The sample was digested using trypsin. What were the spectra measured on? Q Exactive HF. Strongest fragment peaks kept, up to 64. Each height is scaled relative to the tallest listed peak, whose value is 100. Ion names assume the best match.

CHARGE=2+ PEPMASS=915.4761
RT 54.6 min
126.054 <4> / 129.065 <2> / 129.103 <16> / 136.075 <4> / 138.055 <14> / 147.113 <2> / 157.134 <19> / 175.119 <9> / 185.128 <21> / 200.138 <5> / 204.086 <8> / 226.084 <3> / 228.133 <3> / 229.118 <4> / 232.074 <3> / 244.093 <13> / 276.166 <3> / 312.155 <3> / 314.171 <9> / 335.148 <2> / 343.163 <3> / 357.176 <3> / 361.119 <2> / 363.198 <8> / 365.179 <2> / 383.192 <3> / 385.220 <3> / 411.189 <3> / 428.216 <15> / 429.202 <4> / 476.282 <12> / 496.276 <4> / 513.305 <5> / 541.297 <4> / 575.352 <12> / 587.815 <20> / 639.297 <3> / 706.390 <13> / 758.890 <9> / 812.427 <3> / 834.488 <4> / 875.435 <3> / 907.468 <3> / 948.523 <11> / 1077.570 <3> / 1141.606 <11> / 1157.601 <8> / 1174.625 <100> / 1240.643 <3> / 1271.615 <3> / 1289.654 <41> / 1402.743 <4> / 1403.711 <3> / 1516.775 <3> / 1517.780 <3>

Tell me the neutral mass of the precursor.
1828.938 Da, calculated as (m/z − 1.00728) × 2.

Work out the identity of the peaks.
a2 = 157.134, y1 = 175.119, b2 = 185.128, int. NI-CO = 200.138, int. EN-H2O = 226.084, int. NI = 228.133, int. ID = 229.118, int. EN = 244.093, y2 = 276.166, b3 = 314.171, int. NID = 343.163, int. LEN = 357.176, y3 = 363.198, b4-NH3 = 411.189, b4 = 428.216, y4 = 476.282, a5 = 513.305, b5 = 541.297, y5 = 575.352, y10++ = 587.815, b6-NH3 = 639.297, y6 = 706.390, y13++ = 758.890, y7 = 834.488, y8 = 948.523, y9 = 1077.570, y10-NH3 = 1157.601, y10 = 1174.625, y11 = 1289.654, y12 = 1402.743, y13 = 1516.775, y13 M+1 = 1517.780

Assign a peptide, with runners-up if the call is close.
* ALENIDPENKMVLSTR, probability 0.99